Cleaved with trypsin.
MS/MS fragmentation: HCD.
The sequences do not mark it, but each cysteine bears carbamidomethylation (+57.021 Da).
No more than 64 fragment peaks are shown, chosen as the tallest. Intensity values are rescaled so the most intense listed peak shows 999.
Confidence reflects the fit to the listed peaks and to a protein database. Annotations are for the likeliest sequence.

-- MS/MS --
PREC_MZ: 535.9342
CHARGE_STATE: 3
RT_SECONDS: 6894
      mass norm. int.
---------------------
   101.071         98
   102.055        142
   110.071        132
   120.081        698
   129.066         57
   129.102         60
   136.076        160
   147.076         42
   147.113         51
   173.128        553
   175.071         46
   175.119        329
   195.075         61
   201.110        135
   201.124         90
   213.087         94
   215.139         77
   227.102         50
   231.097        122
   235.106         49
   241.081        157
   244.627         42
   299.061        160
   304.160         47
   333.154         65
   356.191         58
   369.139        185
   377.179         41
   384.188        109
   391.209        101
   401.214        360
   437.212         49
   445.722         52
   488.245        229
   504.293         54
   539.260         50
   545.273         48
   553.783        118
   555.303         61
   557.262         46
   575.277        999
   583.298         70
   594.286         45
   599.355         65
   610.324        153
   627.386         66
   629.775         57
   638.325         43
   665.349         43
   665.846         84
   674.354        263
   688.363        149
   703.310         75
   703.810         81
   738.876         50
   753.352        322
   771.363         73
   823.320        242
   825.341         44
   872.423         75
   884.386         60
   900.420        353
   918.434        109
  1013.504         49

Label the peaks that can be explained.
101.071 = immonium Q, 102.055 = a1, 120.081 = immonium F, 147.076 = int SS-CO, 173.128 = int LS-CO, 175.071 = int SS, 175.119 = y1, 201.110 = y3++, 201.124 = int LS, 227.102 = int PE, 231.097 = a2, 241.081 = b2-H2O, 244.627 = y4++, 304.160 = y2, 369.139 = b3-H2O, 377.179 = b6-H2O++, 384.188 = y3-NH3, 401.214 = y3, 488.245 = y4, 545.273 = y9-NH3++, 553.783 = y9++, 557.262 = y5-H2O, 575.277 = y5, 594.286 = b10-H2O++, 610.324 = y10++, 638.325 = b5-H2O, 665.349 = y11-H2O++, 665.846 = y11-NH3++, 674.354 = y11++, 688.363 = y6, 738.876 = y12++, 753.352 = b6-H2O, 771.363 = b6, 900.420 = b7-H2O, 918.434 = b7, 1013.504 = b8-H2O

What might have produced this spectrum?
EEQLRDFLSSPER - secure, 99%

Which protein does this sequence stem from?
Protein FAM83F (FAM83F, Q8NEG4), residues 52 to 64.

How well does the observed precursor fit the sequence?
Error +0.8 ppm vs. calculated m/z 535.9338.